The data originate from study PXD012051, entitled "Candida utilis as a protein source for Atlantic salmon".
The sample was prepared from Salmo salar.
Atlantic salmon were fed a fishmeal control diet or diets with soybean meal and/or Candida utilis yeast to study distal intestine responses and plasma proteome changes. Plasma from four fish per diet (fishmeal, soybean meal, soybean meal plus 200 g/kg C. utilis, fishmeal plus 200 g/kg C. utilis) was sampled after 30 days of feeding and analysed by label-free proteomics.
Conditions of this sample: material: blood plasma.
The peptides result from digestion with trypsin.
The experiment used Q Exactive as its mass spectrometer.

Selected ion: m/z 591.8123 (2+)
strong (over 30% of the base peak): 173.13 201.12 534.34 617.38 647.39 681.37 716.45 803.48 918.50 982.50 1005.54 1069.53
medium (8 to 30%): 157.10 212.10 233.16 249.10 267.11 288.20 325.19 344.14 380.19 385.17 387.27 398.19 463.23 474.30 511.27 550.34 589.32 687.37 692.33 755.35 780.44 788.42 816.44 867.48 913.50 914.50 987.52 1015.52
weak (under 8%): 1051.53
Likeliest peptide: LSDSVM(ox)FVLR [secure]
Chemical formula: C52H87N13O16S; Theoretical neutral mass: 1181.6114 Da; Precursor error: -1.2 ppm; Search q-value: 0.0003; From protein: Apolipoprotein B-100 (LOC106571178, A0A1S3M854); Protein positions: 3051-3060
Peak identities:
173.13 a2
201.12 b2
288.20 y2
385.17 b4-H2O
387.27 y3
534.34 y4
617.38 y5-CH4SO
681.37 y5
716.45 y6-CH4SO
780.44 y6
803.48 y7-CH4SO
867.48 y7
918.50 y8-CH4SO
982.50 y8
1005.54 y9-CH4SO
1051.53 y9-H2O
1069.53 y9